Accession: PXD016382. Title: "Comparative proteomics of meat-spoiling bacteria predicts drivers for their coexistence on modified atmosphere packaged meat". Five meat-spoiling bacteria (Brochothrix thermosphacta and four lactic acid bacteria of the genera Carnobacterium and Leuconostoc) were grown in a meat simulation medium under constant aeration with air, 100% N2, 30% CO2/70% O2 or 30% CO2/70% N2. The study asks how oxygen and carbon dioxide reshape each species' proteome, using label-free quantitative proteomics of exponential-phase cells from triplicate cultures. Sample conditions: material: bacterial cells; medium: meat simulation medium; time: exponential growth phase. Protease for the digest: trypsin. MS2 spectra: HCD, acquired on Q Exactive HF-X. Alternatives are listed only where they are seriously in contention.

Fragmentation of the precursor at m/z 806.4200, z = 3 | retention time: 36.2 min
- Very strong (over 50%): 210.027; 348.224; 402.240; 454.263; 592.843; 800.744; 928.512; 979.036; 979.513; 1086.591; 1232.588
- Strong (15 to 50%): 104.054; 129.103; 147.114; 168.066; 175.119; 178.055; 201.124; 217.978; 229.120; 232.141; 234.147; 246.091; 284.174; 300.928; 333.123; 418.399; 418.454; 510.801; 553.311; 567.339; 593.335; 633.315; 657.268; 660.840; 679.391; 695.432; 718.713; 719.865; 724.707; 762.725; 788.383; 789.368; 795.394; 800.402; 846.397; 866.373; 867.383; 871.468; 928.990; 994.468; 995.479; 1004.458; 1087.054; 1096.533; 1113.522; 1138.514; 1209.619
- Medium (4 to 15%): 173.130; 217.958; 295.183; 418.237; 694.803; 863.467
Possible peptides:
- MNSQTNQQQSHLLPDGRPIPR, probability 0.99
Mods: none; Share of listed intensity explained: 31%; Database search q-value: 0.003; Observed mass: 2416.238 Da
Peak labels: {"175.119": "y1", "695.432": "y6", "348.224": "y6++", "454.263": "y8++", "510.801": "y9++", "567.339": "y10++", "679.391": "y12++", "871.468": "y15++", "928.512": "y16++", "979.036": "y17++", "762.725": "y20+++", "246.091": "b2", "333.123": "b3", "1113.522": "b20-NH3++", "800.402": "parent-H2O+++", "800.744": "parent-NH3+++", "104.054": "immonium M"}